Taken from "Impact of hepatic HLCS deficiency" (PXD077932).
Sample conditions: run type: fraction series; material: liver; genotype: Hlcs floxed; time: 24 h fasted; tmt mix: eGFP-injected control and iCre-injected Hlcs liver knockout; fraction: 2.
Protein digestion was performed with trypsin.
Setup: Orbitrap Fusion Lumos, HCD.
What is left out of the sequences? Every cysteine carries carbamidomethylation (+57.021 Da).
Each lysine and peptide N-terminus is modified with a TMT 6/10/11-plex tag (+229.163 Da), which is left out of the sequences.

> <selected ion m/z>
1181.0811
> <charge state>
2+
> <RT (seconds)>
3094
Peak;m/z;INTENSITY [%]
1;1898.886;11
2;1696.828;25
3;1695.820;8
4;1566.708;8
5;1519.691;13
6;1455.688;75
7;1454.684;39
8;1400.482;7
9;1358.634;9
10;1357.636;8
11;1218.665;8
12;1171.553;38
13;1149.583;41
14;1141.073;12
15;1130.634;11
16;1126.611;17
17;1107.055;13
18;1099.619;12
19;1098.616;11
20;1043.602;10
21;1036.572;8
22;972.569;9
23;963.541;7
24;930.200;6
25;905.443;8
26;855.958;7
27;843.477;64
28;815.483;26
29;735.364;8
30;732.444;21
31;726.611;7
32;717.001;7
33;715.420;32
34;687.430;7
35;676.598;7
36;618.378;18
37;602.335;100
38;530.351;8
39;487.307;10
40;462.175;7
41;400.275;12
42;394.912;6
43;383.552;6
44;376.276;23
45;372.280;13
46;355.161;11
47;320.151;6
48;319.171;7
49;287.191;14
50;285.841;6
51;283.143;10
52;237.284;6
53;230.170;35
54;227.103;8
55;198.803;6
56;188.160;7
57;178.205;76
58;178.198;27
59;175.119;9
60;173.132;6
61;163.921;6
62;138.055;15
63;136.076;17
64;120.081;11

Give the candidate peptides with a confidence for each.
* GLSDLQPWPEQM[+15.9949]AIACGSR | 99%

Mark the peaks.
y1	175.119
whole tag	230.170
b1	287.191
y3	319.171
int(PEQ)	355.161
a2	372.280
b2	400.275
y4-NH3	462.175
b3	487.307
b4	602.335
b5	715.420
a6	815.483
b6	843.477
a8	1098.616
a8 iso1	1099.619
b8	1126.611
y11-CH4SO	1171.553
y12-CH4SO	1357.636
y12-CH4SO iso1	1358.634
y13-CH4SO	1454.684
y15-CH4SO	1695.820

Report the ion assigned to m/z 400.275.
The signal at m/z 400.275 corresponds to b2, namely the first 2 residues (GL), charge 1+.

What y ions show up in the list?
y1 and y3.

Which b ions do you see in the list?
b1, b2, b3, b4, b5, b6 and b8.

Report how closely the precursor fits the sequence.
The computed m/z is 1181.0801; the error is therefore +0.9 ppm.